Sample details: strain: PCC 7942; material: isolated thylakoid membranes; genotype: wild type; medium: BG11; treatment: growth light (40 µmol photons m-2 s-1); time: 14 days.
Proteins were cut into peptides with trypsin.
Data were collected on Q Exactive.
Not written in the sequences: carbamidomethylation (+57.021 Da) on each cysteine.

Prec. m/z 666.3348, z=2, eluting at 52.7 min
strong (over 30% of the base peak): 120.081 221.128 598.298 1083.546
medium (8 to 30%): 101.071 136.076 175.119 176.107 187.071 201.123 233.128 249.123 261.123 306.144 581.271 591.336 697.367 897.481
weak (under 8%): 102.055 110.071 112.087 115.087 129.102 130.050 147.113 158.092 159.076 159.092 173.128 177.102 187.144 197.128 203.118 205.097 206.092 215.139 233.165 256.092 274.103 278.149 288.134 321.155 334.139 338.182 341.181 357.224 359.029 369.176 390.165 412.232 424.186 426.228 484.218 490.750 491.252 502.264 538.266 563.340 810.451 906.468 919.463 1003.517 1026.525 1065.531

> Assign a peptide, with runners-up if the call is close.
TFGESIVPYYR
Conf.: 0.99

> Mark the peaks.
  102.055 immonium E
  112.087 immonium R-NH3
  120.081 immonium F
  136.076 immonium Y
  158.092 y1-NH3
  159.076 internal GE-CO
  173.128 internal SI-CO
  175.119 y1
  177.102 internal FG-CO
  187.071 internal GE
  197.128 internal VP
  201.123 internal SI
  205.097 internal FG
  221.128 a2
  233.128 internal PY-CO
  249.123 b2
  256.092 internal GES-H2O
  261.123 internal PY
  274.103 internal GES
  278.149 a3
  288.134 b3-H2O
  306.144 b3
  321.155 y2-NH3
  334.139 internal FGE
  338.182 y2
  424.186 internal PYY
  484.218 y3-NH3
  581.271 y4-NH3
  598.298 y4
  697.367 y5
  810.451 y6
  897.481 y7
  1026.525 y8
  1065.531 y9-H2O
  1083.546 y9

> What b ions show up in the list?
b2 and b3.

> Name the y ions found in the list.
y1, y2, y4, y5, y6, y7, y8 and y9.

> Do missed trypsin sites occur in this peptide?
There are none.